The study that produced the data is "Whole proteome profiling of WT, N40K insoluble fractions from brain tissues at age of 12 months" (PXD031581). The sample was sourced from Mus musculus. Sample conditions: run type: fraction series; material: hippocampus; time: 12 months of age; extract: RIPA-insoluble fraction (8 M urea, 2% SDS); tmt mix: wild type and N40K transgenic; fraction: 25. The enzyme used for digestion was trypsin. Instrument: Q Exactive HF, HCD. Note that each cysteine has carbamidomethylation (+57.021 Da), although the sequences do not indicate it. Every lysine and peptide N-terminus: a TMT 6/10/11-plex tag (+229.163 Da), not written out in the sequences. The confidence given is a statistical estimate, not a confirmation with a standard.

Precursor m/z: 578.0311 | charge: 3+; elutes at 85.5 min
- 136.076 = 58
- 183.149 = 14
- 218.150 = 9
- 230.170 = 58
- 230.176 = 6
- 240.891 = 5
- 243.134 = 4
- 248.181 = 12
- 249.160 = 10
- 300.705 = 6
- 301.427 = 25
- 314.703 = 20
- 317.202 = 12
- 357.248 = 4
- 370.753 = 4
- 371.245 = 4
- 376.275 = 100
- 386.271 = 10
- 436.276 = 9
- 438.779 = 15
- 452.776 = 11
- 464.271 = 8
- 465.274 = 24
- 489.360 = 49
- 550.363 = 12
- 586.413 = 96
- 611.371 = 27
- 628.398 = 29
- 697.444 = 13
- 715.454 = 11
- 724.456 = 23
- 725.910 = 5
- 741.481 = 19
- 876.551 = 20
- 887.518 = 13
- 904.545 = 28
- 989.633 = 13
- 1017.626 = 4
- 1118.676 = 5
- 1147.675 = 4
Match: RLEIYLEPLK, confident, 99%
Chemical formula: C76[13C]8H140N16[15N]2O20
Taxon: Mus musculus
Order not fixed by the main ion series: L2-E3
Peaks accounted for:
376.275: y1
489.360: y2
586.413: y3
715.454: y4
386.271: b1
628.398: b3
314.703: b3^2
741.481: b4
371.245: b4^2
904.545: b5
452.776: b5^2
1017.626: b6
697.444: y4-H2O
611.371: b3-NH3
724.456: b4-NH3
887.518: b5-NH3
876.551: a5
989.633: a6
243.134: int LE
136.076: immonium Y
230.170: intact tag